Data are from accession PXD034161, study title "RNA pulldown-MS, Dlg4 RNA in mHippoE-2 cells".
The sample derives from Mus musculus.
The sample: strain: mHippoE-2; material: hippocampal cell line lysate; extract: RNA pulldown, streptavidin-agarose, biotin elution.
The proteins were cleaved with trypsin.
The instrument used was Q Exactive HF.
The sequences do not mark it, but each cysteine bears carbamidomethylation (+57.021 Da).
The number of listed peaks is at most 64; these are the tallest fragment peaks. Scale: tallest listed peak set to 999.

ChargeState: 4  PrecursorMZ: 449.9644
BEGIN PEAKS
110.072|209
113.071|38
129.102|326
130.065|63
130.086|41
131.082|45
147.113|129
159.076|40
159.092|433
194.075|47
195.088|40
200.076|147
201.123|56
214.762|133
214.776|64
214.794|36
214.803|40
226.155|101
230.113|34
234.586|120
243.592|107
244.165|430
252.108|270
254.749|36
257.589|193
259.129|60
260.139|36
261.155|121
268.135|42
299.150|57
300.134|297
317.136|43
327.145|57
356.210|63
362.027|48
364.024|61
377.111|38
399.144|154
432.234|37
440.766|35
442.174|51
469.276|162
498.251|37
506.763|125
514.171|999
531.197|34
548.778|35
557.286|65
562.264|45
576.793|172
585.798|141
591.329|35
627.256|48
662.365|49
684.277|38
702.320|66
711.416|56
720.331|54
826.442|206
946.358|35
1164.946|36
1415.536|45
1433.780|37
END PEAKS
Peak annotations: 110.072 is H immonium, 129.102 is y1-H2O, 130.086 is y1-NH3, 131.082 is internal-GT-CO, 147.113 is y1, 159.076 is internal-GT, 159.092 is W immonium, 200.076 is b3++, 226.155 is y2-H2O, 244.165 is y2, 252.108 is b2, 257.589 is b4++, 356.210 is y7++, 377.111 is internal-NM(ox)D, 399.144 is b3, 469.276 is y5, 498.251 is y9-NH3++, 506.763 is y9++, 514.171 is b4, 548.778 is y10-NH3++, 557.286 is y10++, 576.793 is y11-H2O++, 585.798 is y11++, 627.256 is b5, 684.277 is b6, 711.416 is y7, 826.442 is y8
Suggested sequence: HNM(ox)DIGTWDNKGPAPK, probability 99%
Elemental formula: C77H117N23O25S; Backbone bonds with an ion: 11 of 15; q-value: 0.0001; Species: Mus musculus; Neutral mass: 1795.828 Da